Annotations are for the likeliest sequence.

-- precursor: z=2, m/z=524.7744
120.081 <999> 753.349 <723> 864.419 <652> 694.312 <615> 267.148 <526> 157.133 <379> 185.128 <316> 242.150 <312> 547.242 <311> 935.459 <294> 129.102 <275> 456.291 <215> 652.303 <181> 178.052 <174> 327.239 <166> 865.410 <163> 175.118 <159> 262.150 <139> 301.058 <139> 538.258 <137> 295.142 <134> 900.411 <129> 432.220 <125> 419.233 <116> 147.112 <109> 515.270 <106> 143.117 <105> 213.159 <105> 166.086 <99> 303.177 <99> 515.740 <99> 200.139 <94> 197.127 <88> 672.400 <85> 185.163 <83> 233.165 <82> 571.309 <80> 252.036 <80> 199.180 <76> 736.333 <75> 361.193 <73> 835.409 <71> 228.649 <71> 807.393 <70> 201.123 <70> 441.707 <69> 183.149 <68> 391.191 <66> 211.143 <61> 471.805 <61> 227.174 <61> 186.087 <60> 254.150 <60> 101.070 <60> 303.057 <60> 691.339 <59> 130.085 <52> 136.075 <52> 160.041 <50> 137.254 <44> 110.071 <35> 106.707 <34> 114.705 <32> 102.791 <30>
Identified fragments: 101.070 -> immonium Q, 120.081 -> immonium F, 157.133 -> a2, 175.118 -> y1, 185.128 -> b2, 242.150 -> b3, 303.177 -> y2, 432.220 -> y3, 547.242 -> y4, 694.312 -> y5, 807.393 -> y6, 864.419 -> y7, 935.459 -> y8
Putative peptide: LAGLFN[Deamidated]EQR, high, 99%
Molecular formula: C46H73N13O15; Precursor error: -0.6 ppm; Intensity explained: 43%; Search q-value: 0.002; Source protein: Hypoxia up-regulated protein 1 (HYOU1, Q9Y4L1); Position in protein: 283-291; Protein's organism: Homo sapiens; Observed mass: 1047.534 Da; Order not shown by the fragments: none

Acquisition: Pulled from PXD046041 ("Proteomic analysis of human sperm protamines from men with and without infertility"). Sample origin: Homo sapiens. Recorded for this sample: material: sperm; extract: acid-extracted protamines, gel bands of protamine 1 and 2. The proteins underwent trypsin digestion. For these measurements the instrument was Orbitrap Fusion Lumos.